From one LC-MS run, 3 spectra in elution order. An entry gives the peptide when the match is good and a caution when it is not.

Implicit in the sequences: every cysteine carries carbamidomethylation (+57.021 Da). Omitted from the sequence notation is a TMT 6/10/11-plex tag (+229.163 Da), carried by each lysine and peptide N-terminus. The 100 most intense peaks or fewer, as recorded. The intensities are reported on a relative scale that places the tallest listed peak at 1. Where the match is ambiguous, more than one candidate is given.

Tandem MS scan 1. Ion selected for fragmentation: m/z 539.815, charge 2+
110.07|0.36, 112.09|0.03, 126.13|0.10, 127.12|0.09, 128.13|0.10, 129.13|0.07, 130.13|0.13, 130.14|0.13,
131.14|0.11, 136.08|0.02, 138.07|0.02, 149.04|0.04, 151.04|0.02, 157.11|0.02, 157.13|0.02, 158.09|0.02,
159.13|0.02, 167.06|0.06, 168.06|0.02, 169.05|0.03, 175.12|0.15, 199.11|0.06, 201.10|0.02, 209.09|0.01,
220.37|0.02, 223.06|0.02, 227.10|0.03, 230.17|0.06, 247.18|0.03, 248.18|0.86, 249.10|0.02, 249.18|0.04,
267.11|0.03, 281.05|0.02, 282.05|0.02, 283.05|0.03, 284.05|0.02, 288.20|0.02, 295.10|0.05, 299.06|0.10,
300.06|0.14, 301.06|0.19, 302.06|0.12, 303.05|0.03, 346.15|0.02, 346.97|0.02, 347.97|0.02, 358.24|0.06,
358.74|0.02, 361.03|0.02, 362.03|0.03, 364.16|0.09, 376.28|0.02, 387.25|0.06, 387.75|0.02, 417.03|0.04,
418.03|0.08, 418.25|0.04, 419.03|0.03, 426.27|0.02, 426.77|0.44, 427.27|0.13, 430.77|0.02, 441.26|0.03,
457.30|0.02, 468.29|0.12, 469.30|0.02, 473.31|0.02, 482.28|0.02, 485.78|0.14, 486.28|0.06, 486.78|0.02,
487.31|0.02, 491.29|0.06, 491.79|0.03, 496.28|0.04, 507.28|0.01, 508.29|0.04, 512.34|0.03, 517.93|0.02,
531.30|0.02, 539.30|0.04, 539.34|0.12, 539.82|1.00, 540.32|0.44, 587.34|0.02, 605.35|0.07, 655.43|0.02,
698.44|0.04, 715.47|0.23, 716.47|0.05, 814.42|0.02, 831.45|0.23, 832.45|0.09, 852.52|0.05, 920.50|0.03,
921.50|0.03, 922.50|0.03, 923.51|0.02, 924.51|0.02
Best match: INNGYLR
Probability correct: 60%
Competing matches: none close
Peak assignments:
- 112.09: R-NH3 immonium
- 126.13: tag reporter
- 127.12: tag reporter
- 128.13: tag reporter
- 129.13: tag reporter
- 130.13: tag reporter
- 130.14: tag reporter
- 131.14: tag reporter
- 136.08: Y immonium
- 157.11: y_1-H2O
- 158.09: y_1-NH3
- 175.12: y_1
- 230.17: intact tag
- 288.20: y_2
- 457.30: b_2
- 508.29: y_4
- 531.30: precursor-NH3++
- 539.82: precursor++
- 540.32: precursor++ M+1

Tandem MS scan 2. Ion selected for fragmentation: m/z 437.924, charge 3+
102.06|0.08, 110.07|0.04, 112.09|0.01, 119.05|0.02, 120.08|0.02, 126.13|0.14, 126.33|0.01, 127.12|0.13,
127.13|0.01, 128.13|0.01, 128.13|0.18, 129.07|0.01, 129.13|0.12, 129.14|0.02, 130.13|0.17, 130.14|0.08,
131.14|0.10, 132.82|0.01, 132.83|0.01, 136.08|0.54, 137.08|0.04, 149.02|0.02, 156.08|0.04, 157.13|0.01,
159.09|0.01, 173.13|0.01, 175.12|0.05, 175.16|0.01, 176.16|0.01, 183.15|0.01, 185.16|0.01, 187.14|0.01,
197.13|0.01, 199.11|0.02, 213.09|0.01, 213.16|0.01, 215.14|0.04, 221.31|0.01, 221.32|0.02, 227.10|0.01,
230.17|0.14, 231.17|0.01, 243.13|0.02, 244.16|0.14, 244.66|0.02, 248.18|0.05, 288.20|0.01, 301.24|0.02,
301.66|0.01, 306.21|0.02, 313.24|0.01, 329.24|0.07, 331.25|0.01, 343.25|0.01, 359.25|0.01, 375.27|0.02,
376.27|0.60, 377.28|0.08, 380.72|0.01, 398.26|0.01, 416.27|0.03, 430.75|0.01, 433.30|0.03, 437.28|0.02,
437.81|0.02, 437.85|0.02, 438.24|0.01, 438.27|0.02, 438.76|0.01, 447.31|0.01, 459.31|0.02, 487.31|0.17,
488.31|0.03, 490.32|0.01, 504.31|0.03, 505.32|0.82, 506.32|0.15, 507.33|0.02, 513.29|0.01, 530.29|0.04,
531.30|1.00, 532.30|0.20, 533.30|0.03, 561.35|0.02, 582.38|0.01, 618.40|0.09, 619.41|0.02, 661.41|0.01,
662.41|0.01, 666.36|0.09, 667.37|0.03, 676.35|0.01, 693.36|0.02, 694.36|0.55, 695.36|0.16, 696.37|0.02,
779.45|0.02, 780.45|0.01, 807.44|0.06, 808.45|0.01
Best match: VSDYLEK
Probability correct: 95%
Competing matches: none close
Peak assignments:
- 102.06: E immonium
- 126.13: tag reporter
- 127.12: tag reporter
- 127.13: tag reporter
- 128.13: tag reporter
- 128.13: tag reporter
- 129.13: tag reporter
- 129.14: tag reporter
- 130.13: tag reporter
- 130.14: tag reporter
- 131.14: tag reporter
- 136.08: Y immonium
- 137.08: Y immonium M+1
- 215.14: int LE-CO
- 230.17: intact tag
- 231.17: intact tag M+1
- 243.13: int LE
- 244.16: y_2-H2O++
- 244.66: y_2-H2O++ M+1
- 301.24: a_1
- 329.24: b_1
- 359.25: y_1-NH3
- 376.27: y_1
- 377.28: y_1 M+1
- 398.26: b_2-H2O
- 416.27: b_2
- 487.31: y_2-H2O
- 488.31: y_2-H2O M+1
- 505.32: y_2
- 506.32: y_2 M+1
- 507.33: y_2 M+2
- 513.29: b_3-H2O
- 531.30: b_3
- 532.30: b_3 M+1
- 533.30: b_3 M+2
- 618.40: y_3
- 619.41: y_3 M+1
- 666.36: a_4
- 667.37: a_4 M+1
- 676.35: b_4-H2O
- 694.36: b_4
- 695.36: b_4 M+1
- 696.37: b_4 M+2
- 779.45: a_5
- 780.45: a_5 M+1
- 807.44: b_5
- 808.45: b_5 M+1

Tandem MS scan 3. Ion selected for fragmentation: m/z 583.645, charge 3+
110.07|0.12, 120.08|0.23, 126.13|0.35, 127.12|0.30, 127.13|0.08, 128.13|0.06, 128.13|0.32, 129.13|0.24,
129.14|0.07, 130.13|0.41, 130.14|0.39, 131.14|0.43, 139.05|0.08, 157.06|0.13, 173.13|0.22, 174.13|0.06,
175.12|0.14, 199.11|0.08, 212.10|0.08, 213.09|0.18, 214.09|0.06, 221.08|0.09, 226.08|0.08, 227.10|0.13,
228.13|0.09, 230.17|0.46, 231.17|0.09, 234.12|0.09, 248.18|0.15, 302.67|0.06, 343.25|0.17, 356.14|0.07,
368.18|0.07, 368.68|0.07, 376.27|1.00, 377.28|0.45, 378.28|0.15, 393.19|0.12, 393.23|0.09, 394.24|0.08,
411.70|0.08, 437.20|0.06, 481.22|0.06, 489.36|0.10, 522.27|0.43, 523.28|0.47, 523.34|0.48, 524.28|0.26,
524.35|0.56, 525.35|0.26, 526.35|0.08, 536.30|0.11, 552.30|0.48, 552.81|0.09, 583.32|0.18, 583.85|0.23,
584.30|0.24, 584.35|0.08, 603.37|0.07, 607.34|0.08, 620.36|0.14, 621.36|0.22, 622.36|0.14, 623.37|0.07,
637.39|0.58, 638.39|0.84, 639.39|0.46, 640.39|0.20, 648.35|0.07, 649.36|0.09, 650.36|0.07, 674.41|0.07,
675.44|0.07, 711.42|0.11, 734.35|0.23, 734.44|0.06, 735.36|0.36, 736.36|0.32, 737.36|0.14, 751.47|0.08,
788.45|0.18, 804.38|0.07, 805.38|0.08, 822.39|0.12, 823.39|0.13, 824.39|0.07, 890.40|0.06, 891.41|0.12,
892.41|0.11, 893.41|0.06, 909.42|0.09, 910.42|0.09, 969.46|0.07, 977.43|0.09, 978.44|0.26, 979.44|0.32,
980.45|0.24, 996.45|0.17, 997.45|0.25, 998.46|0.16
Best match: no confident match

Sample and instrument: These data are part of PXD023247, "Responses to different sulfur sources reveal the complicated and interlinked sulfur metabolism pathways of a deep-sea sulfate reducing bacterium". Source organism: Oceanidesulfovibrio marinus. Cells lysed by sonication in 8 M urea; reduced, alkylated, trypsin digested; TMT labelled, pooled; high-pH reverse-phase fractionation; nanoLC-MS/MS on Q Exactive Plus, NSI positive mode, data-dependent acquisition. The sample: run type: fraction series; strain: CS1; material: cells. The sample was digested using trypsin. The fragmentation method was HCD, and the measurements were made on Q Exactive Plus.